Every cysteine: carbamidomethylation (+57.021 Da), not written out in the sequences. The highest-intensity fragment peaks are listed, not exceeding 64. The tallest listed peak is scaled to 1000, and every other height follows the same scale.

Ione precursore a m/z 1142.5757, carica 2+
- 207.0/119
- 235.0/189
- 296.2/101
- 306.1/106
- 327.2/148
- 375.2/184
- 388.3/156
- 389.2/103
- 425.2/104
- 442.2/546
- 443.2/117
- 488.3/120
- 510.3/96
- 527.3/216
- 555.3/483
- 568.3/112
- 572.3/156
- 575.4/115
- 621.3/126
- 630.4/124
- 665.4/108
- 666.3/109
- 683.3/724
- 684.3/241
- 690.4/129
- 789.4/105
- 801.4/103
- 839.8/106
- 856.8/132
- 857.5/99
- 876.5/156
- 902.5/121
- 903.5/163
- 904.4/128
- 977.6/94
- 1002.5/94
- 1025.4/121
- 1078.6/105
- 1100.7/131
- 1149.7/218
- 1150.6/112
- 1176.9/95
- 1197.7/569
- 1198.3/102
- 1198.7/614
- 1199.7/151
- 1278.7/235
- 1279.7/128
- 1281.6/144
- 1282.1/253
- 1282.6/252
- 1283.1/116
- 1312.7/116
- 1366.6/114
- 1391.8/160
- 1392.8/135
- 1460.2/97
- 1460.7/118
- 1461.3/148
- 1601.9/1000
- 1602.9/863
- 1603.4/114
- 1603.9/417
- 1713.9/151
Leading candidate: DPNDLQPILEATTMDELLQK, 0.99
Modified residues: none; Formula: C98H162N24O36S; Calculated mass: 2283.1304 Da; Precursor error: +2.8 ppm; Intensity explained: 51%; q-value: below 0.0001; Protein: Lon N-terminal domain-containing protein (Nmar_1685, A9A2Q4)
Fragment matches:
- 207.0/119 ?
- 235.0/189 ?
- 296.2/101 ?
- 306.1/106 ?
- 327.2/148 b3
- 375.2/184 ?
- 388.3/156 y3
- 389.2/103 ?
- 425.2/104 b4-17
- 442.2/546 b4
- 443.2/117 b4 iso1
- 488.3/120 ?
- 510.3/96 ?
- 527.3/216 a5
- 555.3/483 b5
- 568.3/112 ?
- 572.3/156 ?
- 575.4/115 y10^2+
- 621.3/126 ?
- 630.4/124 y5
- 665.4/108 b6-18
- 666.3/109 b6-17
- 683.3/724 b6
- 684.3/241 b6 iso1
- 690.4/129 ?
- 789.4/105 ?
- 801.4/103 y14^2+
- 839.8/106 ?
- 856.8/132 ?
- 857.5/99 ?
- 876.5/156 y7
- 902.5/121 ?
- 903.5/163 ?
- 904.4/128 ?
- 977.6/94 y8
- 1002.5/94 ?
- 1025.4/121 ?
- 1078.6/105 y9
- 1100.7/131 ?
- 1149.7/218 y10
- 1150.6/112 y10 iso1
- 1176.9/95 ?
- 1197.7/569 ?
- 1198.3/102 ?
- 1198.7/614 ?
- 1199.7/151 ?
- 1278.7/235 y11
- 1279.7/128 y11 iso1
- 1281.6/144 ?
- 1282.1/253 ?
- 1282.6/252 ?
- 1283.1/116 ?
- 1312.7/116 ?
- 1366.6/114 ?
- 1391.8/160 y12
- 1392.8/135 y12 iso1
- 1460.2/97 ?
- 1460.7/118 ?
- 1461.3/148 ?
- 1601.9/1000 y14
- 1602.9/863 y14 iso1
- 1603.4/114 ?
- 1603.9/417 ?
- 1713.9/151 ?

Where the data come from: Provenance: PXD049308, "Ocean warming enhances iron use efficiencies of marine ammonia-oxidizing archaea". Material from Nitrosopumilus maritimus SCM1 was analysed. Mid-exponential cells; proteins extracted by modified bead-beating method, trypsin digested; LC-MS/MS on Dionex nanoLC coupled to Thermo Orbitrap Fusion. The proteins had been digested by trypsin. The data come from Orbitrap Fusion. Fragment m/z values are accurate only to about 0.5.